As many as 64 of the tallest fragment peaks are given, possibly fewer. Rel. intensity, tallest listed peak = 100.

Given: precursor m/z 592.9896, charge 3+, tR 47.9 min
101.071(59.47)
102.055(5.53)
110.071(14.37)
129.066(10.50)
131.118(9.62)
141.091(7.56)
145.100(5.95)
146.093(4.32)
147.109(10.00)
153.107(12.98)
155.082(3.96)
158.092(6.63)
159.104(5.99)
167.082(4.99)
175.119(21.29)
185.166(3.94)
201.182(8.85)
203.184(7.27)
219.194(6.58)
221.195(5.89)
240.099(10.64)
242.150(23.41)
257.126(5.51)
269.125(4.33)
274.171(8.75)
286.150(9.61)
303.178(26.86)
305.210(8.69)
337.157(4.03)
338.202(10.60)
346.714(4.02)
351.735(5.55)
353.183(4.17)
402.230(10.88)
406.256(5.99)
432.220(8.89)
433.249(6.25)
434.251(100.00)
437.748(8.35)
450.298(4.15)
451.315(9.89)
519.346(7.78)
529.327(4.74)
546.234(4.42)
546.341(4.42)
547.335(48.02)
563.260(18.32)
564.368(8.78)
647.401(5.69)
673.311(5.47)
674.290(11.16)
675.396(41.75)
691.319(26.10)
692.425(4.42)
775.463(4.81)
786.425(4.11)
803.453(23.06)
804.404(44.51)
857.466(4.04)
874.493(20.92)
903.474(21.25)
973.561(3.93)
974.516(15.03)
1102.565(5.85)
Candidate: (itraq8)-ELQQAVLQMEQR [confident, 99%]
Modified residues: an iTRAQ 8-plex tag on the N-terminus
Molecular formula: C68[13C]7H129N22[15N]O24S
Calculated monoisotopic mass: 1775.9507 Da
Intensity explained: 73%
Bond coverage: 11 of 11
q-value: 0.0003
Stretches of unproven order: none
Fragment annotation: y1 175.12 | y2 303.18 | y3 432.22 | y4 563.26 | y5 691.32 | y6 804.40 | y7 903.47 | y8 974.52 | y9 1102.57 | b1 434.25 | b2 547.34 | b3 675.40 | b4 803.45 | b5 874.49 | b6 973.56 | y1-17 158.09 | y2-17 286.15 | y4-17 546.23 | y5-18 673.31 | y5-17 674.29 | y5-18^2 337.16 | b2-18 529.33 | b4-17 786.43 | b5-17 857.47 | a1 406.26 | a2 519.35 | a3 647.40 | a4 775.46 | internal-LQ 242.15 | internal-QQ 257.13 | immonium Q 101.07 | immonium E 102.06 | tag ion 305.21

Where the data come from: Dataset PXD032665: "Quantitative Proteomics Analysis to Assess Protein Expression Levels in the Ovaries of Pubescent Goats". Species of origin: Capra hircus. Sample details: strain: Anhui white goat; material: ovary; itraq mix: prepubertal and pubertal ovaries. Proteolysis: trypsin. Measured on Q Exactive HF.